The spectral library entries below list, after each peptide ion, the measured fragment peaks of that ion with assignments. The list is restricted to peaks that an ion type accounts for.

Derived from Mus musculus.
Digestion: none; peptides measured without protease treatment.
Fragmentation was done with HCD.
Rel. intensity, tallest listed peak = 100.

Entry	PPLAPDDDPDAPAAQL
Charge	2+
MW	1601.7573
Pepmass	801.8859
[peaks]
[101.072, 14] immonium Q
[240.135, 53] internal APA
[242.151, 54] y2-H2O
[243.135, 44] y2-NH3
[260.161, 32] y2
[284.125, 10] internal APD
[314.172, 10] y3-NH3
[331.198, 8] y3
[368.194, 48] internal PAAQ
[379.235, 22] b4
[482.262, 11] y5-NH3
[499.289, 44] y5
[591.315, 9] b6
[706.342, 13] b7
[821.370, 50] b8
[1033.450, 38] b10
[1076.493, 11] a11
[1086.477, 12] b11-H2O
[1104.487, 100] b11
[1272.579, 12] b13
[1343.616, 18] b14
END
Estimated probability: 90%

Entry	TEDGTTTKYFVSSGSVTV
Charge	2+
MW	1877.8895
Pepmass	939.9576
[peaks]
[102.056, 27] immonium E
[120.081, 47] immonium F
[136.076, 28] immonium Y
[159.077, 9] internal GT
[159.113, 10] internal VS-CO
[169.098, 10] internal VS-H2O
[187.108, 14] internal VS
[201.124, 45] y2-H2O
[203.103, 35] a2
[213.088, 12] b2-H2O
[219.135, 100] y2
[226.119, 26] internal GSV-H2O
[231.098, 38] b2
[244.130, 14] internal GSV
[318.204, 10] y3
[345.178, 11] internal GSVT
[346.126, 14] b3
[486.185, 9] b5-H2O
[587.232, 9] b6-H2O
[772.352, 31] b15-H2O++
[881.417, 11] b17++
[997.451, 16] b9
[1144.520, 22] b10
[1243.589, 52] b11
[1330.621, 10] b12
[1543.696, 16] b15-H2O
[1561.707, 14] b15
END
Estimated probability: 99%

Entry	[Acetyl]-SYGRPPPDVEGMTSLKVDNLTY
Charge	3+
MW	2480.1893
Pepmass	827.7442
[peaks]
[102.056, 39] a1
[104.054, 29] immonium M
[130.051, 12] b1
[136.076, 100] immonium Y
[159.077, 7] internal EG-CO
[173.129, 8] internal SL-CO
[182.082, 88] y1
[185.093, 11] internal PD-CO
[187.072, 8] internal EG
[187.145, 58] internal LT-CO
[197.129, 9] internal LT-H2O
[201.124, 17] internal SL
[213.088, 8] internal PD
[215.140, 23] internal LT
[228.135, 10] internal NL
[229.119, 12] internal VE
[230.078, 8] internal DN
[265.119, 13] a2
[283.130, 90] y2
[442.232, 7] internal VDNL
[506.238, 87] b4
[599.283, 10] b11++
[822.071, 7] precursor-NH3+++
[912.424, 55] b8
[986.482, 14] b18++
[1011.493, 18] b9
[1043.503, 36] b19++
[1100.046, 8] b20++
[1140.538, 18] b10
[1197.559, 27] b11
[1328.600, 11] b12
[1629.766, 16] b15
END
Estimated probability: 99%

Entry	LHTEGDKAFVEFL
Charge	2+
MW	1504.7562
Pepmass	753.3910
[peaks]
[102.056, 6] immonium E
[110.072, 19] immonium H
[120.081, 58] immonium F
[132.102, 15] y1
[201.124, 6] internal VE-CO
[219.113, 3] internal AF
[219.150, 7] internal FV-CO
[223.156, 18] a2
[229.119, 8] internal VE
[239.115, 5] internal HT
[247.145, 4] internal FV
[249.124, 9] internal EF-CO
[251.151, 100] b2
[259.108, 4] internal EF-H2O
[277.119, 7] internal EF
[279.171, 31] y2
[352.199, 13] b3
[376.188, 5] internal FVE
[390.204, 3] y3-H2O
[408.214, 4] y3
[481.242, 3] b4
[500.250, 6] b9++
[549.784, 3] b10++
[605.301, 8] b11-H2O++
[614.306, 11] b11++
[653.291, 6] b6
[678.835, 6] b12-H2O++
[687.840, 13] b12++
[696.845, 10] y12++
[744.382, 12] precursor-H2O++
[781.385, 4] b7
[834.412, 5] b8-H2O
[852.423, 4] b8
[999.492, 9] b9
[1025.533, 4] y9
[1098.561, 11] b10
[1154.577, 4] y10
[1227.605, 14] b11
[1255.625, 23] y11
END
Estimated probability: 99%